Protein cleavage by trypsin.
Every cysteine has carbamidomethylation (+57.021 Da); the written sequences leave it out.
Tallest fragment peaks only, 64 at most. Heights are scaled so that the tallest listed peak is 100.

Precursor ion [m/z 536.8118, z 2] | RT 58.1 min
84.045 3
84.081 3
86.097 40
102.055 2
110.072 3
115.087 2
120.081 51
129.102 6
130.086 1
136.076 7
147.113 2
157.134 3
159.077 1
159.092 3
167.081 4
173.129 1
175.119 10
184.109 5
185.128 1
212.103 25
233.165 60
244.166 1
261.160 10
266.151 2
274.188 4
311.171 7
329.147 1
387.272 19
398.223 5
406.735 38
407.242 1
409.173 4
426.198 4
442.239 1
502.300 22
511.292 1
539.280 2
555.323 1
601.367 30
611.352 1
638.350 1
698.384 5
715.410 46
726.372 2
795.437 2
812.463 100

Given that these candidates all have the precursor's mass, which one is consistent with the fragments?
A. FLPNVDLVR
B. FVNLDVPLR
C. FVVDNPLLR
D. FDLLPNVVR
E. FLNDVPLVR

Answer: A (FLPNVDLVR).

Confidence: very strong, 99%
Peaks accounted for: y1 = 175.119 | y2 = 274.188 | y3 = 387.272 | y4 = 502.300 | y5 = 601.367 | y6 = 715.410 | y7 = 812.463 | y7(2+) = 406.735 | b2 = 261.160 | y6-NH3 = 698.384 | y7-NH3 = 795.437 | y7-NH3(2+) = 398.223 | a2 = 233.165 | int. PN-CO = 184.109 | int. PN = 212.103 | int. PNV = 311.171 | int. NVD = 329.147 | int. PNVD = 426.198 | int. PNVDL = 539.280 | int. PNVDLV = 638.350 | Imm-L/I = 86.097 | Imm-F = 120.081